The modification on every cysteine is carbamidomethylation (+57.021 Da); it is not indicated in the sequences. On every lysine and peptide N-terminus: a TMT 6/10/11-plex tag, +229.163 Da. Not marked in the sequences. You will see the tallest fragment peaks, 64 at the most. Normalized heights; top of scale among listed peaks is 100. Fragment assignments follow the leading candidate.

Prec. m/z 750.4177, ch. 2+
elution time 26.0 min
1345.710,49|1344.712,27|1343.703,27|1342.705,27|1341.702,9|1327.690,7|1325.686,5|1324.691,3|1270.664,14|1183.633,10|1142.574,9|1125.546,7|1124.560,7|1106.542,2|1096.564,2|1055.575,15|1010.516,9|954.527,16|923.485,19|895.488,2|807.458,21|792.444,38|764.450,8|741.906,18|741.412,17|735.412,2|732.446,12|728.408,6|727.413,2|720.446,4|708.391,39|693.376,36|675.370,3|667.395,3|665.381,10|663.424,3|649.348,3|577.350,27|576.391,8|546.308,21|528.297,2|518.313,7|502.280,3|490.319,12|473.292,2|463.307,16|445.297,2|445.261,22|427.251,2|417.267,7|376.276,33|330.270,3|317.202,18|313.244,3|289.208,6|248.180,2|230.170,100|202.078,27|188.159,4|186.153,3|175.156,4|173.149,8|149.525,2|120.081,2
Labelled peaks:
376.276  y1
490.319  y2
577.350  y3
708.391  y4
807.458  y5
954.527  y6
1055.575  y7
1183.633  y8
317.202  b1
445.261  b2
546.308  b3
693.376  b4
792.444  b5
923.485  b6
1010.516  b7
1124.560  b8
473.292  y2-NH3
427.251  b2-H2O
675.370  b4-H2O
1106.542  b8-H2O
289.208  a1
417.267  a2
518.313  a3
665.381  a4
764.450  a5
895.488  a6
1096.564  a8
741.412  precursor-H2O^2
741.906  precursor-NH3^2
120.081  imm F
230.170  whole tag
Peptide matches:
1. SQTFVMSNK (confidence 0.99)
Calculated mass: 1498.8219 Da; Precursor mass error: -0.7 ppm; Intensity explained: 63%; Backbone bonds with an ion: 8 of 8; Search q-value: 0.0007; Specificity: one end was not made by the enzyme; Residues whose order the peaks leave open: none

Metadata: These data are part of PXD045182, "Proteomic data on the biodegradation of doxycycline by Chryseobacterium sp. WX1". The sample was taken from Chryseobacterium sp. P567. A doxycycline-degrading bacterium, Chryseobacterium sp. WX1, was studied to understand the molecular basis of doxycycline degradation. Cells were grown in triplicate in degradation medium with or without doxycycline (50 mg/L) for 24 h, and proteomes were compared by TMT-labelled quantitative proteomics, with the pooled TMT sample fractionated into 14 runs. Experimental condition: strain: WX1; material: cells; time: 24 h; medium: doxycycline degradation medium. Peptides were generated by digestion with trypsin. MS instrument: Orbitrap Exploris 480 | fragmentation: HCD.